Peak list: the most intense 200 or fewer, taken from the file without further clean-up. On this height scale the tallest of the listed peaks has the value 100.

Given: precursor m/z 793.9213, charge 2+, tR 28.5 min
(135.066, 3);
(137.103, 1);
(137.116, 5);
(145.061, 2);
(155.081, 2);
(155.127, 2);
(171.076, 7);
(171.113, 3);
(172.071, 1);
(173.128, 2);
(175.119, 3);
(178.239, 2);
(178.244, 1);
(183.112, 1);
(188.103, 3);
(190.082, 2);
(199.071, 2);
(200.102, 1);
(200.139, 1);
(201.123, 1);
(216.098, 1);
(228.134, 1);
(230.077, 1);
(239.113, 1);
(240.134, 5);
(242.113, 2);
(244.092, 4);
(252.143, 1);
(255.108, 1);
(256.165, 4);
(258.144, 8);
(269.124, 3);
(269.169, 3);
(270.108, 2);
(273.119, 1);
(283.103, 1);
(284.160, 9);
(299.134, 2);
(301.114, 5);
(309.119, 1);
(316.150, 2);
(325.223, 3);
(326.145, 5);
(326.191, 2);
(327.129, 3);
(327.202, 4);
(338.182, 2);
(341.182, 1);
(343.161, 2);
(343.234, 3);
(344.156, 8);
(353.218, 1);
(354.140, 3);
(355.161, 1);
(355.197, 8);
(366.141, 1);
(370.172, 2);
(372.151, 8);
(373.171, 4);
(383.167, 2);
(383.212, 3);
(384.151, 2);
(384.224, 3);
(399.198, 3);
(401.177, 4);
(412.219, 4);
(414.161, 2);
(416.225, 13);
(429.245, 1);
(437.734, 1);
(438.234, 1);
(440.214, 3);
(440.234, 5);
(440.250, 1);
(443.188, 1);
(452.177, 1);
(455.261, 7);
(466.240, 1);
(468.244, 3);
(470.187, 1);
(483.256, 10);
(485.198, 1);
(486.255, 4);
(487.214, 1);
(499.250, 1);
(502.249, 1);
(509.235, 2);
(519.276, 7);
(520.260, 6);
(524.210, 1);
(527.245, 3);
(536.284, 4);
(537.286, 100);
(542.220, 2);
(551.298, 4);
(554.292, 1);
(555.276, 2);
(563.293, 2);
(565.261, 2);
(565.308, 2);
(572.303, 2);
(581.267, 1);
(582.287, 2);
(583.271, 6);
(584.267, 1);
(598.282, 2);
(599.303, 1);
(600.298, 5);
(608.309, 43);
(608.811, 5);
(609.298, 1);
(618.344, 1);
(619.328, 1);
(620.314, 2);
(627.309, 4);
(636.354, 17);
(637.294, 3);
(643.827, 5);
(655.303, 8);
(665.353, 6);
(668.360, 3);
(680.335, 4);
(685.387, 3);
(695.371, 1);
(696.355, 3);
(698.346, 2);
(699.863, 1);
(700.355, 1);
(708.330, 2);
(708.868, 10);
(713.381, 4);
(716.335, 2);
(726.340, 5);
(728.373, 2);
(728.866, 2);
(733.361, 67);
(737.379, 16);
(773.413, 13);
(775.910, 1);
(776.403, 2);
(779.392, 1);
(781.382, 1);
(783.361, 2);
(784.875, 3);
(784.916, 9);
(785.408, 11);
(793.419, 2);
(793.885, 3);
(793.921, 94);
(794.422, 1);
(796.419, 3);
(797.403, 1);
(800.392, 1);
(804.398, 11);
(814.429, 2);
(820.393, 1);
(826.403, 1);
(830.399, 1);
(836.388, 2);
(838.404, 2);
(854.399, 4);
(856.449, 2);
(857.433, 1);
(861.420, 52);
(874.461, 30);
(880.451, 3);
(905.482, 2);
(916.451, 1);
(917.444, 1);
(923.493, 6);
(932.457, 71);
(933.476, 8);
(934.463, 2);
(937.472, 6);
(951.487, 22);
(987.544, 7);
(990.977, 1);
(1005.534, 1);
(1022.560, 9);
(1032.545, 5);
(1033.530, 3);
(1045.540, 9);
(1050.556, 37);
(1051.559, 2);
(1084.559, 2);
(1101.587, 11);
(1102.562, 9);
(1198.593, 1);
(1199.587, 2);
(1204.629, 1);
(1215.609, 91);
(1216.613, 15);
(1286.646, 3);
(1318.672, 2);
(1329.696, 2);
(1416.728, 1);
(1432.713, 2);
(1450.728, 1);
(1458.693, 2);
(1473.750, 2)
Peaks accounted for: 155.127 = y1+ +K(+8), 269.169 = y2+ +N, 326.191 = y3+ +G, 383.212 = y4+ +G, 440.234 = y5+ +G, 537.286 = y6+ +P, 636.354 = y7+ +V, 773.413 = y8+ +H, 874.461 = y9+ +T, 437.734 = y9++, 987.544 = y10+ +I, 1101.587 = y11+ +N, 551.298 = y11++, 1329.696 = y13+ +LD, 665.353 = y13++, 1416.728 = y14+ +S, 708.868 = y14++, 1473.750 = y15+ +G, 737.379 = y15++, 171.113 = b2+ +IG, 258.144 = b3+ +S, 486.255 = b5+ +LD, 600.298 = b6+ +N, 713.381 = b7+ +I, 814.429 = b8+ +T, 951.487 = b9+ +H, 1050.556 = b10+ +V, 1204.629 = b12+ +PG, 1318.672 = b14+ +GG, 1432.713 = b15+ +N, 137.116 = y1-H2O+, 252.143 = y2-NH3+, 520.260 = y6-NH3+, 619.328 = y7-NH3+, 856.449 = y9-H2O+, 857.433 = y9-NH3+, 1084.559 = y11-NH3+, 1198.593 = y12-H2O+, 1199.587 = y12-NH3+, 699.863 = y14-H2O++, 700.355 = y14-NH3++, 728.373 = y15-H2O++, 728.866 = y15-NH3++, 240.134 = b3-H2O+, 353.218 = b4-H2O+, 468.244 = b5-H2O+, 582.287 = b6-H2O+, 583.271 = b6-NH3+, 695.371 = b7-H2O+, 696.355 = b7-NH3+, 796.419 = b8-H2O+, 797.403 = b8-NH3+, 933.476 = b9-H2O+, 934.463 = b9-NH3+, 1032.545 = b10-H2O+, 1033.530 = b10-NH3+, 565.308 = b11-H2O++, 572.303 = a6+, 685.387 = a7+, 923.493 = a9+, 1022.560 = a10+, 784.916 = parent-H2O++, 785.408 = parent-NH3++, 793.921 = parent++, 172.071 = int. GGG, 269.124 = int. PGGG, 316.150 = int. SLD, 338.182 = int. THV, 343.161 = int. LDN, 373.171 = int. GSLD, 383.167 = int. PGGGN, 466.240 = int. NITH, 438.234 = y9++ 13C, 794.422 = parent++ 13C, 1051.559 = b10+ 13C
Ranking:
* IGSLDNITHVPGGGNK(+8) | 99%
Chemical formula: C61[13C]6H111N19[15N]2O23 | Theoretical neutral mass: 1585.8304 Da | Mass error: -1.5 ppm | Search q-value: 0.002 | Observed mass: 1585.828 Da

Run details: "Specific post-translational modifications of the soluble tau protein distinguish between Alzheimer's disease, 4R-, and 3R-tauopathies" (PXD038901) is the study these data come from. Sample source (organism): Homo sapiens. Experimental condition: material: post mortem brain cortex. Proteolysis was carried out with trypsin. The spectra come from Orbitrap Fusion Lumos, and fragmentation was by HCD.